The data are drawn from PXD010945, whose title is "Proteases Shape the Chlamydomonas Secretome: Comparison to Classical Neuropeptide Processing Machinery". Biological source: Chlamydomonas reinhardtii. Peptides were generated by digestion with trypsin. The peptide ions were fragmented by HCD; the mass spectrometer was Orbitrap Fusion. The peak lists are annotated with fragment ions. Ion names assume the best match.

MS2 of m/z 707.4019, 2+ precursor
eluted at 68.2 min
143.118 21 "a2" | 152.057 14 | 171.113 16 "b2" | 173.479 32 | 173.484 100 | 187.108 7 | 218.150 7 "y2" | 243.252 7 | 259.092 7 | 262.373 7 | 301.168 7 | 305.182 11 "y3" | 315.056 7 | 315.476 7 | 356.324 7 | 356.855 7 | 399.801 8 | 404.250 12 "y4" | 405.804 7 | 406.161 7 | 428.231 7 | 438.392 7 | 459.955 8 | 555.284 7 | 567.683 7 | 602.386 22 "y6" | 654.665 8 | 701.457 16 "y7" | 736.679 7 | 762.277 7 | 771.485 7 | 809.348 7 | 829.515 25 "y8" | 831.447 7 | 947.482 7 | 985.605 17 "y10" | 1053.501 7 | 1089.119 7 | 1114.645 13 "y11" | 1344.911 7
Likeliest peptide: AVEEGVQVVVVSAK
Chance of being right: 0.99
Mods: none
Calculated mass: 1412.7875 Da
Error: +1.2 ppm
Intensity explained: 32%
Bonds covered: 9 of 13
Source protein: Obg-like ATPase 1 (CHLRE_13g562150v5, A0A2K3CYZ7)
Observed mass: 1412.789 Da
Stretches of unproven order: A1-V2, G5-V6, A13-K14